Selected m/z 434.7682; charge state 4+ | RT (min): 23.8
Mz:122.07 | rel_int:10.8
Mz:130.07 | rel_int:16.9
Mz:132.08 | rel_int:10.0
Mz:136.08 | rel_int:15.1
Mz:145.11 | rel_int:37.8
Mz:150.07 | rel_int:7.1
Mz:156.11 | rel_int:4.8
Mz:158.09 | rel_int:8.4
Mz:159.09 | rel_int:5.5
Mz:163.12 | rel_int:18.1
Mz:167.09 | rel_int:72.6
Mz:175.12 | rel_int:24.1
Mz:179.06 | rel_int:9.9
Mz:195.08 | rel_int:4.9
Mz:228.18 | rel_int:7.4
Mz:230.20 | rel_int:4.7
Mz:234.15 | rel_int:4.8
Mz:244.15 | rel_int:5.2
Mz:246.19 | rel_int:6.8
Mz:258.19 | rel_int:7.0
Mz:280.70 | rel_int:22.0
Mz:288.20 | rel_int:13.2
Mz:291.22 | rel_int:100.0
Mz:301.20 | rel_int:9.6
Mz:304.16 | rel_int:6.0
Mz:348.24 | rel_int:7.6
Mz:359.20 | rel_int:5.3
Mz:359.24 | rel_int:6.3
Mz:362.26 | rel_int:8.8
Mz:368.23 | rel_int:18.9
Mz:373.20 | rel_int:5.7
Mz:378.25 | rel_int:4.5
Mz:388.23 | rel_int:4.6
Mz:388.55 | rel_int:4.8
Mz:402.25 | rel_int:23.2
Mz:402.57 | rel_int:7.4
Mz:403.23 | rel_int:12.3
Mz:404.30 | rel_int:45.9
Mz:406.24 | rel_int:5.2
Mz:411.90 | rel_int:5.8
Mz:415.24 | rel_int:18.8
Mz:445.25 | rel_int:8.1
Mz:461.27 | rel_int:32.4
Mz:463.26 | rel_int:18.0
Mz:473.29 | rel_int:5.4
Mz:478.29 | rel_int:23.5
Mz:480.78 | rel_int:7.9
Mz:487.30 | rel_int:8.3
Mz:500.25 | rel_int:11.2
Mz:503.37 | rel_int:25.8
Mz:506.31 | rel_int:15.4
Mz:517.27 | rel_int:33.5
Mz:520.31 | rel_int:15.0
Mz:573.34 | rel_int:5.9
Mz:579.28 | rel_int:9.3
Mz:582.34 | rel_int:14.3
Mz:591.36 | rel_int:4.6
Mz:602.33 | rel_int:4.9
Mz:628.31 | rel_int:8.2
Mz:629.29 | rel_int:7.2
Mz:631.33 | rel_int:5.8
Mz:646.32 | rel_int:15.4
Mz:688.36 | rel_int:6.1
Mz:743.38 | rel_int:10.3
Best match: (+144.10)-NNPSK(+144.10)PLH(+57.02)VIK(+144.10)
ID confidence: fairly high, 90%
Modified residues: an iTRAQ 4-plex tag on the N-terminus, an iTRAQ 4-plex tag on K5, carbamidomethylation on H8 and an iTRAQ 4-plex tag on K11
Chemical formula: C70[13C]9H134N21[15N]3O19
Calculated mass: 1735.0470 Da
Cleavages seen: 6 of 10
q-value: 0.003
Protein: WD repeat-containing protein 1 (WDR1, O75083)
Position in protein: 307-317
Taxon: Homo sapiens
Neutral mass: 1735.044 Da
Residues the ladder does not order: N1-N2, P3-K5, P6-L7
Assigned peaks:
- whole tag, 145.11
- y1+, 291.22
- b2+, 373.20
- y2+, 404.30
- b5-H2O++, 406.24
- b8+++, 411.90
- b5++, 415.24
- y3+, 503.37
- b7++, 520.31

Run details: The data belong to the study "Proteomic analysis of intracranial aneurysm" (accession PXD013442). The sample originates from Homo sapiens. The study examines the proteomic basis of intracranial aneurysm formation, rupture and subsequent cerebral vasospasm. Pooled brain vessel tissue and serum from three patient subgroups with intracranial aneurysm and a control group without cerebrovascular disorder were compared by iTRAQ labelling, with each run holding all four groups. Sample details: material: brain vessel tissue; groups in itraq mix: control and three intracranial aneurysm subgroups (pooled). The proteins underwent trypsin digestion. The instrument in this experiment was LTQ Orbitrap; ions were fragmented by HCD.